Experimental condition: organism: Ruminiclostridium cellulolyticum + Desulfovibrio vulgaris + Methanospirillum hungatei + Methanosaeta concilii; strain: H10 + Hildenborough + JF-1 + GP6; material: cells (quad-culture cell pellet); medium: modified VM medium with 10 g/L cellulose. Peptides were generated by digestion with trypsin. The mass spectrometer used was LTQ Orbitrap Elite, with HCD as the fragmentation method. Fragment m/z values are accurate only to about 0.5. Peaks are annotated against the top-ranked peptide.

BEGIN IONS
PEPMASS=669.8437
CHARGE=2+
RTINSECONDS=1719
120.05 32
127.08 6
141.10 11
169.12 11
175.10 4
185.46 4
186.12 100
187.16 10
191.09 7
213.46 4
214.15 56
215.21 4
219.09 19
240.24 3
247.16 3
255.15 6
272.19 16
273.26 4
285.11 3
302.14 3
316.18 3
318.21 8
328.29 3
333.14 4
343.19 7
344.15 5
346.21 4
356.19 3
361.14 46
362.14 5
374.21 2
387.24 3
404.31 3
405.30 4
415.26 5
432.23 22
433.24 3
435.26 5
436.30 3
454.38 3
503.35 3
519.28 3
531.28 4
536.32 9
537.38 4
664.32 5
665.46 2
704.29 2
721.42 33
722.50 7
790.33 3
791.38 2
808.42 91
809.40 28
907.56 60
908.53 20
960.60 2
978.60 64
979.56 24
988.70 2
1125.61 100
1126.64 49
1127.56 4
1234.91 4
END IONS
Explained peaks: y1 +R 175.10, y2 +P 272.19, y3 +Y 435.26, y4 +T 536.32, y5 +Q 664.32, y6 +G 721.42, y7 +S 808.42, y8 +V 907.56, y8^2+ 454.38, y9 +A 978.60, y10 +F 1125.61, b2 +NV 214.15, b3 +F 361.14, b4 +A 432.23, b5 +V 531.28, y2-NH3 255.15, y4-NH3 519.28, y6-NH3 704.29, y7-H2O 790.33, y9-H2O 960.60, b3-H2O 343.19, b4-NH3 415.26, a2 186.12, a3 333.14, a4 404.31, a5 503.35, immonium F 120.05, b3 M+1 362.14, b4 M+1 433.24, y4 M+1 537.38, y5 M+1 665.46, y6 M+1 722.50, y7 M+1 809.40, y8 M+1 908.53, y9 M+1 979.56, y10 M+1 1126.64
Sequence: NVFAVSGQTYPR
Conf.: very strong
Modified residues: none | Chemical formula: C60H91N17O18 | Calculated monoisotopic mass: 1337.6728 Da | Error: +0.0 ppm | Share of listed intensity explained: 86% | Cleavages seen: 10 of 11 | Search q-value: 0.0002 | Protein: Adenylosuccinate lyase (Ccel_0723, B8I7U5) | Position in protein: 226-237 | Organism: Ruminiclostridium cellulolyticum | Residues the ladder does not order: N1-V2